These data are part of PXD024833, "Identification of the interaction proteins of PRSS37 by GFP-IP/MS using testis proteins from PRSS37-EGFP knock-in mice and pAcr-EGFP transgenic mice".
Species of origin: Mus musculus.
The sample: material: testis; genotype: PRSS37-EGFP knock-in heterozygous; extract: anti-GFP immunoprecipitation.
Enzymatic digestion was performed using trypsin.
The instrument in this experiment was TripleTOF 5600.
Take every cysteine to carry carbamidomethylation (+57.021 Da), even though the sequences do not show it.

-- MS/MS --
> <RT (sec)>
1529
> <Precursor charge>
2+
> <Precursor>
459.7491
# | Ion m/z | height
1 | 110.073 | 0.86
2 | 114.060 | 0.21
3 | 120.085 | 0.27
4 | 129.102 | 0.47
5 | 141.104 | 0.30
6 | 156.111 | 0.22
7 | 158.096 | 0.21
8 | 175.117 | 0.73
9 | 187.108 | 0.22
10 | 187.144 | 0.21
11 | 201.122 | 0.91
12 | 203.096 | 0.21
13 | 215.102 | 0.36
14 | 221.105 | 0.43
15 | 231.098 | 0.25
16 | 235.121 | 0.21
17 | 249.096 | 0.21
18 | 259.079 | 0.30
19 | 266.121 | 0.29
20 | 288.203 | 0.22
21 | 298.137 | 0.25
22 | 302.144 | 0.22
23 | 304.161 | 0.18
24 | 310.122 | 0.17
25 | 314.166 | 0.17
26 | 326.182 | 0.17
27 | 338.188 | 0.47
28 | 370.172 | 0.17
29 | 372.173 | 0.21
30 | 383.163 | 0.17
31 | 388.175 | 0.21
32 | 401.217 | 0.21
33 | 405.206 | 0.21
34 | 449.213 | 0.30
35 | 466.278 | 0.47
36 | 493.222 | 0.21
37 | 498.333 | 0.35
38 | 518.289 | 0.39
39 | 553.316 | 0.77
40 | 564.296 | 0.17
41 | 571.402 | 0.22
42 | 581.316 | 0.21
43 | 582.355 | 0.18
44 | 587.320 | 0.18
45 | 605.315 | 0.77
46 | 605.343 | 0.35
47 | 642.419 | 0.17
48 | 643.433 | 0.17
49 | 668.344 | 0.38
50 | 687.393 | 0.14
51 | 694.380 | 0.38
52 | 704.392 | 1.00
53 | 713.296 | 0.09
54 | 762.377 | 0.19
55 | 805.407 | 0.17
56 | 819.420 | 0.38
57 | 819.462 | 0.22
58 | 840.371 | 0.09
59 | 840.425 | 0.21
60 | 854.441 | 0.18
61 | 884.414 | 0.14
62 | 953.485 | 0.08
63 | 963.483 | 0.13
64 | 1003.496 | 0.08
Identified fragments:
704.392,y6
605.315,y5
175.117,y1
518.289,y4
819.420,y7
215.102,b2
187.108,a2
388.175,y3-NH3
405.206,y3
587.320,y5-H2O
304.161,y2
314.166,b3
Candidate peptides:
1. VDVSLTER [0.99]
PTMs: none
Chemical formula: C38H67N11O15
Explained intensity: 26%
Bond coverage: 7 of 7
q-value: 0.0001
Source protein: Vacuolar protein sorting-associated protein 53 homolog (Vps53, Q8CCB4)
Position in protein: 577-584
Order not shown by the fragments: none